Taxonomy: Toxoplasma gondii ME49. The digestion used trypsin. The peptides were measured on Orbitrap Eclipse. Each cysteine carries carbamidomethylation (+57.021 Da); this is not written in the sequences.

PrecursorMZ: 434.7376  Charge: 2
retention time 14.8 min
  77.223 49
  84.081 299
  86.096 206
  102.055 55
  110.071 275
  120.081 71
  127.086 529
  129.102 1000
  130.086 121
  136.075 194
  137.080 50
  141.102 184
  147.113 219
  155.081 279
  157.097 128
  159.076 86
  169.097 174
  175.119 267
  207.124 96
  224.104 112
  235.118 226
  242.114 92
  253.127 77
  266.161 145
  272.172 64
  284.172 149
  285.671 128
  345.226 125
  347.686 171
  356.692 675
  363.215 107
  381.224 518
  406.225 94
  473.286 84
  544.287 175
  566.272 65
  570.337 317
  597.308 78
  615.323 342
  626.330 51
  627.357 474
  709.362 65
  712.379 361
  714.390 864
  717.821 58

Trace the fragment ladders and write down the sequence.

For the precursor at m/z 434.7376 in charge state 2+, the neutral mass is 867.461 Da.

y ladder, starting at 19.018 for water plus a proton, read from the C-terminus:
y1 147.113: +128.095 = K
y2 284.172: +137.059 = H
y3 381.224: +97.052 = P
y4 544.287: +163.063 = Y
y5 615.323: +71.036 = A
y6 712.379: +97.056 = P
Taking the last y ion from MH+ leaves 156.09 = perhaps R, or G + V (order unknown)

Result: [156.09]PAYPHK, incomplete where a mass is shown.

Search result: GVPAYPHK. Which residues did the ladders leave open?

Gap 156.09 -> GV (156.090)
Total: 867.460 Da calculated, 867.461 Da from the precursor.

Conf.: near certain, 99%
Assignments: 84.081 imm(K-NH3), 110.071 imm(H), 129.102 a2, 130.086 y1-NH3, 136.075 imm(Y), 137.080 imm(Y) isotope, 141.102 PA-CO internal, 147.113 y1, 157.097 b2, 169.097 PA internal, 207.124 PH-CO internal, 235.118 PH internal, 266.161 y2-H2O, 284.172 y2, 356.692 y6^2+, 363.215 y3-H2O, 381.224 y3, 406.225 y7^2+, 544.287 y4, 566.272 PAYPH internal, 615.323 y5, 712.379 y6